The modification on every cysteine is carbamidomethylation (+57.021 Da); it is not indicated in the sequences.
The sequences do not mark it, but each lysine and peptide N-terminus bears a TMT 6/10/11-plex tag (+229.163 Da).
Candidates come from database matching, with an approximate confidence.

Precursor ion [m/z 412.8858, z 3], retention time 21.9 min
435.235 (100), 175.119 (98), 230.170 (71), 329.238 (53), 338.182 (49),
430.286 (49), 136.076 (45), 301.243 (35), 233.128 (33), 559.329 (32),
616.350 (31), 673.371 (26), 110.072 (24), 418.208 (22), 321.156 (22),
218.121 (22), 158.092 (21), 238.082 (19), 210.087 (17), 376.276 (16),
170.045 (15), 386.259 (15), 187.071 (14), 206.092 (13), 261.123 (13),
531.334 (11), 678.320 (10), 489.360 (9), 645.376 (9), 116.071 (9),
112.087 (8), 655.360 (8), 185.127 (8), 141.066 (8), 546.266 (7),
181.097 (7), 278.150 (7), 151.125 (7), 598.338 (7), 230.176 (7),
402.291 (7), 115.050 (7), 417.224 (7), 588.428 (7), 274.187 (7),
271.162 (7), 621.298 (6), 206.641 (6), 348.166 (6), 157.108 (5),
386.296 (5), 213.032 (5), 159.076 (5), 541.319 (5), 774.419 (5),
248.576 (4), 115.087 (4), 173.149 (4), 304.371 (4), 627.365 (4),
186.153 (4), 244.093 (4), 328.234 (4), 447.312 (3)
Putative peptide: VTEGGEPYR 0.99
Mass error: +0.5 ppm
Source protein: Neutral alpha-glucosidase AB (GANAB, Q14697)
Observed mass: 1235.636 Da
Residues the ladder does not order: none
Fragment annotation: 112.087: imm. R-NH3, 115.050: internal GG, 136.076: imm. Y, 157.108: y1-H2O, 158.092: y1-NH3, 159.076: internal EG-CO, 175.119: y1, 187.071: internal EG, 218.121: y3^2, 230.170: whole tag, 233.128: internal PY-CO, 244.093: internal EGG, 261.123: internal PY, 301.243: a1, 321.156: y2-NH3, 329.238: b1, 338.182: y2, 402.291: a2, 417.224: y3-H2O, 418.208: y3-NH3, 430.286: b2, 435.235: y3, 531.334: a3, 541.319: b3-H2O, 546.266: y4-H2O, 559.329: b3, 598.338: b4-H2O, 616.350: b4, 621.298: y5, 645.376: a5, 655.360: b5-H2O, 673.371: b5, 678.320: y6

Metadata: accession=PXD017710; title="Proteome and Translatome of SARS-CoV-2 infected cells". Species: Homo sapiens. Recorded for this sample: run type: fraction series; material: cells; fraction: 1. Proteins were subjected to digestion with trypsin. The spectra come from Q Exactive HF, and fragmentation was by HCD.